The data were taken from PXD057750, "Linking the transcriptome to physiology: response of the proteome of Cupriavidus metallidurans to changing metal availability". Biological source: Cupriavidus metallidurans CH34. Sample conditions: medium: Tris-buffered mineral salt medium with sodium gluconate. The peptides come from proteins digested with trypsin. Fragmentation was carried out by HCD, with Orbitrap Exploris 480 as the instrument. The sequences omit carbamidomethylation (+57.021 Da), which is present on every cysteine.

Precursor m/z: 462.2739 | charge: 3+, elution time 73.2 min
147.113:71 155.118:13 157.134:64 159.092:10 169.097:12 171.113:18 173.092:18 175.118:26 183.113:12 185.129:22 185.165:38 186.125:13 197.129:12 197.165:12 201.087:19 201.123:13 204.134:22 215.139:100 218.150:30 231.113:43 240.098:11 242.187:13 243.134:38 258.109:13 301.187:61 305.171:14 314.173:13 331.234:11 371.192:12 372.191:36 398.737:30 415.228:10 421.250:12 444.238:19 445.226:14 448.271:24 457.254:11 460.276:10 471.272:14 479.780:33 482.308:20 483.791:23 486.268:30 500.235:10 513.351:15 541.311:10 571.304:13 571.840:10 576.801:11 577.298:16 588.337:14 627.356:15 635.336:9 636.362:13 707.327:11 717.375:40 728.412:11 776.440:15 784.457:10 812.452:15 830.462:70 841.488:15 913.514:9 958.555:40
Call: LEAIKIEQELAK
ID confidence: almost certain, 99%
Molecular formula: C62H109N15O20
Monoisotopic mass: 1383.7973 Da
Species: Cupriavidus metallidurans
Fragment matches: {"147.113": "y1", "218.150": "y2", "331.234": "y3", "460.276": "y4", "588.337": "y5", "717.375": "y6", "830.462": "y7", "958.555": "y8", "479.780": "y8++", "571.840": "y10++", "636.362": "y11++", "243.134": "b2", "314.173": "b3", "201.123": "y2-NH3", "571.304": "y5-NH3", "812.452": "y7-H2O", "471.272": "y8-NH3++", "627.356": "y11-H2O++", "215.139": "a2", "371.192": "internal IEQ", "500.235": "internal IEQE"}